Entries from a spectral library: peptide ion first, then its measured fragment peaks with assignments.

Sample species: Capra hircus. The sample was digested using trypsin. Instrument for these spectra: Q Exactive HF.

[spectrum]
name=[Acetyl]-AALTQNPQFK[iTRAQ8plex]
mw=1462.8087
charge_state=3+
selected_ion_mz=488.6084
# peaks
101.0710 [314] Imm-Q,
129.0661 [81],
129.1024 [82],
130.0864 [87],
139.0867 [79],
141.0931 [91],
145.1003 [106],
147.1089 [191],
153.1083 [86],
157.1335 [300],
181.0611 [85],
185.0920 [595] b_2,
185.1265 [146],
195.0760 [207],
197.1286 [70],
198.0878 [88],
198.1232 [136],
201.1819 [430],
203.1836 [252],
205.1898 [161],
212.1026 [146],
213.0873 [125],
215.1195 [75],
215.1402 [80],
219.1923 [302],
221.1945 [227],
223.2009 [112],
225.0987 [72],
226.0828 [120],
226.1190 [542],
230.1133 [624],
233.1319 [79],
243.1088 [176],
266.0783 [84],
268.1660 [100],
270.1815 [109] a_3,
298.1773 [174] b_3,
305.2079 [154],
306.1071 [167],
323.1358 [100],
325.1883 [105],
327.1304 [101],
340.1620 [92] internal QNP,
344.1575 [154] internal TQN,
354.7191 [141],
381.2139 [101] b_4-H2O,
396.2253 [79],
398.2396 [69],
399.2253 [80] b_4,
403.7370 [211] y_4-NH3++,
412.2527 [105] y_4++,
439.2303 [92],
451.3137 [1000] y_1,
452.2481 [89],
465.2459 [78],
493.2391 [91],
509.2729 [92] b_5-H2O,
510.2682 [93],
598.3819 [862] y_2,
623.3130 [130] b_6-H2O,
709.4162 [271] y_3-NH3,
726.4421 [91] y_3,
788.4549 [122],
823.4962 [304] y_4
Confidence: very strong